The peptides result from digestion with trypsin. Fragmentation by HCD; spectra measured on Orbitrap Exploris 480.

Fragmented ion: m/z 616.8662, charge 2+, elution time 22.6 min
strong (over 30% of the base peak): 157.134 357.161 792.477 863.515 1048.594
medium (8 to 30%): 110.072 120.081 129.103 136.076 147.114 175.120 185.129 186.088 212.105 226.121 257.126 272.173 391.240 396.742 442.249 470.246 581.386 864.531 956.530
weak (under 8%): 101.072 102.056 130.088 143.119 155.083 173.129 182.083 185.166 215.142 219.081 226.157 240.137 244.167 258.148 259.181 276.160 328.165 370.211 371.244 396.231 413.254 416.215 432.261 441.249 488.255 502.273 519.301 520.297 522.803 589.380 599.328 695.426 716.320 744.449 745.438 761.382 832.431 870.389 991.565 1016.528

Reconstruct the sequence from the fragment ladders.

Taking the precursor at m/z 616.8662 with its charge of 2+, we get a neutral mass of 1231.718 Da.

Beginning at water plus a proton (19.018), read the y ions from the C-terminus:
y1 175.120: +156.102 = R
y2 272.173: +97.053 = P
y3 371.244: +99.071 = V
y5 581.386: +210.142 = possibly L/I + P
y6 695.426: +114.040 = N
y7 792.477: +97.051 = P
y8 863.515: +71.038 = A
y9 991.565: +128.050 = Q
y10 1048.594: +57.029 = G
Mass difference, last y ion to MH+: 184.13 = possibly A + L/I

b fragments, read from the N-terminus, starting with one proton (1.007):
b2 185.129: +184.122 = possibly A + L/I
b4 370.211: +185.082 = possibly A + N, or G + Q
b5 441.249: +71.038 = A

Sequence with mass gaps: <184.122>GQAPN<210.142>VPR.

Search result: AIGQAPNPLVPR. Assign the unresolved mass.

The gap of 184.122 is AI, calculated 184.121.
The gap of 210.142 is PL, calculated 210.137.
The peptide's calculated mass is 1231.704 Da.

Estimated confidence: probable, 90%
Fragment assignments: 101.072 [imm(Q)] | 157.134 [a(2)] | 175.120 [y(1)] | 185.129 [b(2)] | 186.088 [internal-GQ] | 212.105 [internal-PN] | 257.126 [internal-GQA] | 272.173 [y(2)] | 370.211 [b(4)] | 371.244 [y(3)] | 396.742 [y(7)++] | 413.254 [a(5)] | 432.261 [y(8)++] | 441.249 [b(5)] | 520.297 [b(6)-H2O] | 581.386 [y(5)] | 695.426 [y(6)] | 792.477 [y(7)] | 863.515 [y(8)] | 991.565 [y(9)] | 1048.594 [y(10)]